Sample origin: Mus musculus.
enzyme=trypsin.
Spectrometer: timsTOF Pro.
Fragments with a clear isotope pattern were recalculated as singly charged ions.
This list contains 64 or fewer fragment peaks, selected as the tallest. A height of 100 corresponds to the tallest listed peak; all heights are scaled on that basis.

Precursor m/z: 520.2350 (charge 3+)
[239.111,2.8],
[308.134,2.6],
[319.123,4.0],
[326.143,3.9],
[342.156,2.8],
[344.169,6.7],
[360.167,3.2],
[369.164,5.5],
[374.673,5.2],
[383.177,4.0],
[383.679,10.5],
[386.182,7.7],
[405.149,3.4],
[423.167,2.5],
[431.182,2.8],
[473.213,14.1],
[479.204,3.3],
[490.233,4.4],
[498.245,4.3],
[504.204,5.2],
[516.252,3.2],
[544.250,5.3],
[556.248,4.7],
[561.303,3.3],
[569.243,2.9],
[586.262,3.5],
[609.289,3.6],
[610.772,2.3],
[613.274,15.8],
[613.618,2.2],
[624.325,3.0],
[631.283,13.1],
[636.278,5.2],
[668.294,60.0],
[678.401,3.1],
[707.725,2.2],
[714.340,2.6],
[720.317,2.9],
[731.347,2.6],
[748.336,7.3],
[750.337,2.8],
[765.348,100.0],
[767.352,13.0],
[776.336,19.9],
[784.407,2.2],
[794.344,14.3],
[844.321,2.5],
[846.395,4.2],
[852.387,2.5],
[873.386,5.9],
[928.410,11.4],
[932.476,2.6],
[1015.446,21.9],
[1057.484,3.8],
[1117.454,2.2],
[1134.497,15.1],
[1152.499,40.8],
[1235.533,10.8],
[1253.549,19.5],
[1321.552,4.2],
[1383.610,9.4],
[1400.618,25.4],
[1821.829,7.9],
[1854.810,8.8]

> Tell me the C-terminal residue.
R, arginine.

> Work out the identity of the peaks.
| m/z | ion |
|---|---|
| 668.294 | y4 |
| 765.348 | y5 +P |
| 383.177 | y5++ |
| 928.410 | y6 +Y |
| 1015.446 | y7 +S |
| 1152.499 | y8 +H |
| 1253.549 | y9 +T |
| 1400.618 | y10 +F |
| 544.250 | b5 |
| 631.283 | b6 +S |
| 794.344 | b7 +Y |
| 344.169 | y2-NH3 |
| 504.204 | y3-NH3 |
| 1134.497 | y8-H2O |
| 1235.533 | y9-H2O |
| 613.274 | b6-H2O |
| 776.336 | b7-H2O |
| 873.386 | b8-H2O |
| 516.252 | a5 |
| 239.111 | internal-TH |
| 308.134 | internal-THS-H2O |
| 326.143 | internal-THS |
| 386.182 | internal-FTH |
| 473.213 | internal-FTHS |

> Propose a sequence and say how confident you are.
GTFTHSYPFC(+57.02)WR
Estimated confidence: 99%

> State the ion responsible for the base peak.
You are looking at y5 at m/z 765.348, which corresponds to the last 5 residues (PFCWR), charge 1+.